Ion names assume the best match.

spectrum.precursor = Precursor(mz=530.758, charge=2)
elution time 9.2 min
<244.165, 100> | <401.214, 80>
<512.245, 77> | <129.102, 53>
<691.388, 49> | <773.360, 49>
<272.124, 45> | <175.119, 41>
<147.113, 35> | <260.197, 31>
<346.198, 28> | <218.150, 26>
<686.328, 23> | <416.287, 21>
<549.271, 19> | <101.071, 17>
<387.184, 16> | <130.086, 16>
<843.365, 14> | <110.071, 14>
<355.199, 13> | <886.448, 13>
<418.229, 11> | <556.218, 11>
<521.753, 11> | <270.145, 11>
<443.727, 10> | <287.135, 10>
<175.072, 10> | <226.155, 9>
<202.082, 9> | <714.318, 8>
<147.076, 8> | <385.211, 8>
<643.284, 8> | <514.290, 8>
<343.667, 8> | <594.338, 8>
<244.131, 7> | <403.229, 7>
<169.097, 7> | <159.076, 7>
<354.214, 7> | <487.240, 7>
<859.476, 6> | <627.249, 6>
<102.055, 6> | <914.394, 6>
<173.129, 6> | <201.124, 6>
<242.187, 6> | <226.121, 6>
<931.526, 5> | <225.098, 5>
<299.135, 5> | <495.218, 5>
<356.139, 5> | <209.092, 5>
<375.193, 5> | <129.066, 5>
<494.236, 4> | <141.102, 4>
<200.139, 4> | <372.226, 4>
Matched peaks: y1 +K (147.113), y2 +A (218.150), y4 +AE (418.229), y5 +M (549.271), y6 +H (686.328), y6++ (343.667), y7 +S (773.360), y7++ (387.184), y8 +I (886.448), y8++ (443.727), y9++ +S (487.240), b2 +SS (175.072), b4 +IS (375.193), b5 +H (512.245), b6 +M (643.284), b7 +A (714.318), b8 +E (843.365), b9 +A (914.394), y1-H2O (129.102), y1-NH3 (130.086), y2-H2O (200.139), y2-NH3 (201.124), b3-H2O (270.145), b5-H2O (494.236), a2 (147.076), p-H2O++ (521.753), internal AEA (272.124), internal SHM (356.139), immonium E (102.055), immonium H (110.071)
Peptide call: SSISHMAEAK
Match confidence: almost certain, 99%
PTMs: none
Molecular formula: C43H73N13O16S
Monoisotopic mass: 1059.5019 Da
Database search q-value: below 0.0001
Observed mass: 1059.501 Da
Order not fixed by the main ion series: none
Probable co-eluting peptide: SNPAPPPQPR, 2+, precursor 530.78. Ions: y1 (175.119), b2 (202.082), b3 (299.135), y5 (594.338), y6 (691.388), y8 (859.476)

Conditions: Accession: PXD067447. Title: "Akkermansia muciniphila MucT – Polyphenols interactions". Sample organism: Akkermansia muciniphila ATCC BAA-835. Conditions of this sample: strain: MucT (ATCC BAA-835); material: cells; medium: basal medium; treatment: vehicle control; time: 12 h. Protease used: trypsin. Instrument used: Orbitrap Exploris 480. Fragmentation used: HCD.